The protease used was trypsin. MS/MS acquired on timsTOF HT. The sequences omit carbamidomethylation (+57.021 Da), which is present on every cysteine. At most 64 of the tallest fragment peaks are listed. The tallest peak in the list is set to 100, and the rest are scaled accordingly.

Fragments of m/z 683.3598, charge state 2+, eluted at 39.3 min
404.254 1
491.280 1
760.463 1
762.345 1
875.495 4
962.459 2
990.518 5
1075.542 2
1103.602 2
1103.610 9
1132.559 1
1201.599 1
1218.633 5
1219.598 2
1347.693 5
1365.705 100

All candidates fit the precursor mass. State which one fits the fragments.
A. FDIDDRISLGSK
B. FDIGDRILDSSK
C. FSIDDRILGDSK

The answer is A, FDIDDRISLGSK. Tally of matched b and y ions: 12 for A, 5 for B and 3 for C.

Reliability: 0.99
Fragment matches: 404.25 -> y4 | 491.28 -> y5 | 760.46 -> y7 | 762.35 -> b6 | 875.50 -> y8 | 962.46 -> b8 | 990.52 -> y9 | 1075.54 -> b9 | 1103.60 -> y10 | 1132.56 -> b10 | 1201.60 -> b11-18 | 1218.63 -> y11 | 1219.60 -> b11 | 1365.71 -> prec